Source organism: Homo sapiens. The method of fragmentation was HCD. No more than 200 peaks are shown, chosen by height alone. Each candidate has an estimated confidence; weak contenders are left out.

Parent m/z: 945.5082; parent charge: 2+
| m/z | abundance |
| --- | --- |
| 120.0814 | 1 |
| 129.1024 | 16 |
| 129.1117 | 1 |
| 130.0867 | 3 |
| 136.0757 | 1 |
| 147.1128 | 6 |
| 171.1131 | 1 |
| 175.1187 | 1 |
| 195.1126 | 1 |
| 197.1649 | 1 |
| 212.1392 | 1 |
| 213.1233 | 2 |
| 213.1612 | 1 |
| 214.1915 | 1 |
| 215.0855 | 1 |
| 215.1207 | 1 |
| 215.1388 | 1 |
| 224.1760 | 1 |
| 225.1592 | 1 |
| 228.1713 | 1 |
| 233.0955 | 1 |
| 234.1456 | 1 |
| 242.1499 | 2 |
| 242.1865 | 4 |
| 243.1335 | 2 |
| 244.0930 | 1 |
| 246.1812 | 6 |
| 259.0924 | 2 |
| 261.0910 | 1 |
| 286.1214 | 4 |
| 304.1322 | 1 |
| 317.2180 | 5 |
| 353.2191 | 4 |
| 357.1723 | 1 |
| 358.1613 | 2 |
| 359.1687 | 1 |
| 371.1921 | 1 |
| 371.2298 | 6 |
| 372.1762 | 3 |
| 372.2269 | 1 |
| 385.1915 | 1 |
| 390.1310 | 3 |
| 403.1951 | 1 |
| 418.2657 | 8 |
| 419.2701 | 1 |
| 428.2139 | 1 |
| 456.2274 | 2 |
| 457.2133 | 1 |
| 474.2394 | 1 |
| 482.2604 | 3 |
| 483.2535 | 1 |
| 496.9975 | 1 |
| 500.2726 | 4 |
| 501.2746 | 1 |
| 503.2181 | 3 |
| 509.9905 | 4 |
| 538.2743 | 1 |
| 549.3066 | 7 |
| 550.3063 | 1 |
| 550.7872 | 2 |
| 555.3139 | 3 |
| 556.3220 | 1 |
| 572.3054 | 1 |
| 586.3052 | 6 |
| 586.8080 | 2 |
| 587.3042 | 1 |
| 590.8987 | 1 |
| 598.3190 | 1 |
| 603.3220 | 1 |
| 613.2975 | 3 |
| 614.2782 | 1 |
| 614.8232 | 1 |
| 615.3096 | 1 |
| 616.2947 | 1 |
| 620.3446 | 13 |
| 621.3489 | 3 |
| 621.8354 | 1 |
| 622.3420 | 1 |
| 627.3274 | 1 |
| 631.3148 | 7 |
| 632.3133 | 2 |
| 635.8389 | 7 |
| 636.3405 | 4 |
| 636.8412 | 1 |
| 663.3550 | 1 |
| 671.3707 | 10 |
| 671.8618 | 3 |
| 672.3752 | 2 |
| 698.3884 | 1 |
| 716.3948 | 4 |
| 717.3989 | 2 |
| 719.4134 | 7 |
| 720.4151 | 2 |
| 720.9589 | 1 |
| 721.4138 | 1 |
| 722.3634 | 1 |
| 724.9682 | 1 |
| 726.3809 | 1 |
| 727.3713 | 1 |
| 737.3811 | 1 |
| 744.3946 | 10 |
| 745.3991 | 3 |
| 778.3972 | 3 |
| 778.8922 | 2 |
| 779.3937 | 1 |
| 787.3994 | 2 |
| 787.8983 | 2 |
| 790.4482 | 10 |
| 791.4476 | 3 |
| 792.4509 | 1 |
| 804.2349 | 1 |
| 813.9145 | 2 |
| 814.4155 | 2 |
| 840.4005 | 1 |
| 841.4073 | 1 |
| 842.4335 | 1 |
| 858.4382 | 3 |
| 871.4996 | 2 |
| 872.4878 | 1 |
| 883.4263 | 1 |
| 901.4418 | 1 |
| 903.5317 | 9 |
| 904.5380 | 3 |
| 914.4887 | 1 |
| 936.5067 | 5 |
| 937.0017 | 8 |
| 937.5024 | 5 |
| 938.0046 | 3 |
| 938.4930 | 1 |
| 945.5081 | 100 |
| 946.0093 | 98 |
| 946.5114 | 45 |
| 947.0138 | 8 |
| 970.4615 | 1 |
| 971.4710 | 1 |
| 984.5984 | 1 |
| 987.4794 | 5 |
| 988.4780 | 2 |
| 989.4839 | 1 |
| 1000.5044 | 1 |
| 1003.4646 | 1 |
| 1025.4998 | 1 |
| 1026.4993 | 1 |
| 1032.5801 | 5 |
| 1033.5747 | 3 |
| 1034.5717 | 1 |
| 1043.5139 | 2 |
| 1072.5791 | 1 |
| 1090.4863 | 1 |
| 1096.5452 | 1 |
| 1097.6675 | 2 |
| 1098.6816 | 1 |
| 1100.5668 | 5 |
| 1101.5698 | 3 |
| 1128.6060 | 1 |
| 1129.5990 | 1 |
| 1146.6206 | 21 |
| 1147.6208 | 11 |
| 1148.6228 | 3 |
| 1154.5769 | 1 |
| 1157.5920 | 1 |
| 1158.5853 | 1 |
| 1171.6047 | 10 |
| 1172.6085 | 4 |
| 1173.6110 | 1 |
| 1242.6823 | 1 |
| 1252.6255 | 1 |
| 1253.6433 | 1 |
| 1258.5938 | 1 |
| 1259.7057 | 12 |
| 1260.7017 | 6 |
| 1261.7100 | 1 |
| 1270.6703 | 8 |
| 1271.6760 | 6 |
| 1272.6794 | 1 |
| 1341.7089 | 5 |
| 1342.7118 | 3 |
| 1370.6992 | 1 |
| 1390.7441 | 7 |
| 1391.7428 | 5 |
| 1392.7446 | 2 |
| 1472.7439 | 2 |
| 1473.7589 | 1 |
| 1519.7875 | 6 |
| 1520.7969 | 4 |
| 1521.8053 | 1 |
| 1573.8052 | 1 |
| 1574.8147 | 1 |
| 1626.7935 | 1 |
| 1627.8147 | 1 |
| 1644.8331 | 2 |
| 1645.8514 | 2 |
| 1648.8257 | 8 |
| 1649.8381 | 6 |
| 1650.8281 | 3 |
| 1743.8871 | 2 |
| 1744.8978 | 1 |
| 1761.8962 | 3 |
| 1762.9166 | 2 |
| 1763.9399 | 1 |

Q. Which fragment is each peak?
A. {"147.1128": "y1", "246.1812": "y2", "317.2180": "y3", "418.2657": "y4", "549.3066": "y5", "620.3446": "y6", "719.4134": "y7", "790.4482": "y8", "903.5317": "y9", "1032.5801": "y10", "1146.6206": "y11", "1259.7057": "y12", "1390.7441": "y13", "1519.7875": "y14", "1648.8257": "y15", "242.1865": "b2", "371.2298": "b3", "500.2726": "b4", "631.3148": "b5", "744.3946": "b6", "858.4382": "b7", "987.4794": "b8", "1100.5668": "b9", "550.7872": "b9²⁺", "1171.6047": "b10", "586.3052": "b10²⁺", "1270.6703": "b11", "635.8389": "b11²⁺", "1341.7089": "b12", "1472.7439": "b13", "1573.8052": "b14", "787.3994": "b14²⁺", "1644.8331": "b15", "1743.8871": "b16", "129.1024": "y1-H2O", "130.0867": "y1-NH3", "228.1713": "y2-H2O", "603.3220": "y6-NH3", "1128.6060": "y11-H2O", "1129.5990": "y11-NH3", "1242.6823": "y12-NH3", "621.8354": "y12-NH3²⁺", "224.1760": "b2-H2O", "225.1592": "b2-NH3", "353.2191": "b3-H2O", "482.2604": "b4-H2O", "613.2975": "b5-H2O", "726.3809": "b6-H2O", "727.3713": "b6-NH3", "841.4073": "b7-NH3", "970.4615": "b8-NH3", "1154.5769": "b10-NH3", "1253.6433": "b11-NH3", "627.3274": "b11-NH3²⁺", "778.3972": "b14-H2O²⁺", "813.9145": "b15-H2O²⁺", "214.1915": "a2", "936.5067": "precursor-H2O²⁺", "937.0017": "precursor-NH3²⁺", "945.5081": "precursor²⁺", "171.1131": "int AV", "215.0855": "int MT-H2O", "215.1388": "int LE-CO", "233.0955": "int MT", "242.1499": "int AVA", "243.1335": "int LE", "244.0930": "int NE", "259.0924": "int EE", "261.0910": "int EM", "286.1214": "int AMT-H2O", "304.1322": "int AMT", "372.1762": "int LEE", "390.1310": "int EEM", "428.2139": "int NELA", "503.2181": "int LEEM", "419.2701": "y4 iso1", "501.2746": "b4 iso1", "550.3063": "y5 iso1", "586.8080": "b10²⁺ iso1", "587.3042": "b10²⁺ iso2", "621.3489": "y6 iso1", "632.3133": "b5 iso1", "636.3405": "b11²⁺ iso1", "636.8412": "b11²⁺ iso2", "720.4151": "y7 iso1", "721.4138": "y7 iso2", "745.3991": "b6 iso1", "778.8922": "b14-H2O²⁺ iso1", "779.3937": "b14-H2O²⁺ iso2", "787.8983": "b14²⁺ iso1", "791.4476": "y8 iso1", "792.4509": "y8 iso2", "814.4155": "b15-H2O²⁺ iso1", "904.5380": "y9 iso1", "937.5024": "precursor-NH3²⁺ iso1", "938.0046": "precursor-NH3²⁺ iso2", "946.0093": "precursor²⁺ iso1", "946.5114": "precursor²⁺ iso2", "947.0138": "precursor²⁺ iso3", "971.4710": "b8-NH3 iso1", "988.4780": "b8 iso1", "989.4839": "b8 iso2", "1033.5747": "y10 iso1", "1034.5717": "y10 iso2", "1101.5698": "b9 iso1", "1147.6208": "y11 iso1", "1148.6228": "y11 iso2", "1172.6085": "b10 iso1", "1173.6110": "b10 iso2", "1260.7017": "y12 iso1", "1261.7100": "y12 iso2", "1271.6760": "b11 iso1", "1272.6794": "b11 iso2", "1342.7118": "b12 iso1", "1391.7428": "y13 iso1", "1392.7446": "y13 iso2", "1473.7589": "b13 iso1", "1520.7969": "y14 iso1", "1521.8053": "y14 iso2", "1574.8147": "b14 iso1", "1649.8381": "y15 iso1", "1650.8281": "y15 iso2", "1744.8978": "b16 iso1"}

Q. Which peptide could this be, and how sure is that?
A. KLEEMINELAVAMTAVK
P(correct): 99%
Alternatives: none found

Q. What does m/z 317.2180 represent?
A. You are looking at y3 at m/z 317.2180, which corresponds to the last 3 residues (AVK), charge 1+.

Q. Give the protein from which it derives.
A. Transmembrane emp24 domain-containing protein 2 (TMED2, Q15363), residues 129 to 145.

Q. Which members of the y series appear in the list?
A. y1, y2, y3, y4, y5, y6, y7, y8, y9, y10, y11, y12, y13, y14 and y15.